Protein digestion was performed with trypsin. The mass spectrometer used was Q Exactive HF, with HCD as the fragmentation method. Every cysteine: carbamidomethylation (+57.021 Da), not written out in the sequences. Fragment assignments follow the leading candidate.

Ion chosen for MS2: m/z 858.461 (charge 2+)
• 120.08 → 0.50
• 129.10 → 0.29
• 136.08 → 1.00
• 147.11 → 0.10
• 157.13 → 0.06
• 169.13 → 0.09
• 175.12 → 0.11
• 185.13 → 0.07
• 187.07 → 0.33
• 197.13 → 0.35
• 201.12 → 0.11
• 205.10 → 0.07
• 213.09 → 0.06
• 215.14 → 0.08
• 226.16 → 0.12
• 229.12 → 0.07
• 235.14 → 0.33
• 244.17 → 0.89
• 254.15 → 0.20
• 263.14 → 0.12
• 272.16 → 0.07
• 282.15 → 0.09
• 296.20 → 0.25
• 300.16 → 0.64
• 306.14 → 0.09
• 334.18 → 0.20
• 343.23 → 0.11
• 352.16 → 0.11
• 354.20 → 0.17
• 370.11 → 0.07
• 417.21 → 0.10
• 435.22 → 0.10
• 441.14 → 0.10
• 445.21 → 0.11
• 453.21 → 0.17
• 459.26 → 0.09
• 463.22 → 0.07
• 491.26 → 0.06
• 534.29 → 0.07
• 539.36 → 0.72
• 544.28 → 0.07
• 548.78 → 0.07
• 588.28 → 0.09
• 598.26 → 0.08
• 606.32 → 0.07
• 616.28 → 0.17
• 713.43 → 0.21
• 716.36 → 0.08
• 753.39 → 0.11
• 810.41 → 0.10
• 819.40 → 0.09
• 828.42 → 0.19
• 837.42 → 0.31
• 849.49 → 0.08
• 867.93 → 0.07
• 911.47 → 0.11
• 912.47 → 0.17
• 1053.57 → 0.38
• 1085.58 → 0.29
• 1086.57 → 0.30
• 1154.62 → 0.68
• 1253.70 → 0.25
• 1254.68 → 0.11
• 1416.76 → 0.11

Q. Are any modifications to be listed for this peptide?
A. None to report.

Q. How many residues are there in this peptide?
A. The peptide is 15 residues long.

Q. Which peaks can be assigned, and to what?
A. y1 +K at 147.11, y2 +P at 244.17, y3 +V at 343.23, y5 +PV at 539.36, y7 +FY at 849.49, y9 +GF at 1053.57, y10 +T at 1154.62, y11 +V at 1253.70, y12 +Y at 1416.76, b2 +EG at 187.07, b3 +I at 300.16, b4 +Y at 463.22, y1-H2O at 129.10, y2-H2O at 226.16, b3-H2O at 282.15, b4-H2O at 445.21, b5-H2O at 544.28, a3 at 272.16, a4 at 435.22, int. PV-CO at 169.13, int. PV at 197.13, int. VT at 201.12, int. GF at 205.10, int. YV-CO at 235.14, int. YV at 263.14, int. PVV at 296.20, int. TGF at 306.14, int. GIY at 334.18, int. GFF at 352.16, int. TGFF at 453.21, int. YPVV at 459.26, imm(F) at 120.08, imm(Y) at 136.08

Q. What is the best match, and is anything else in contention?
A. EGIYVTGFFYPVVPK - high, 99%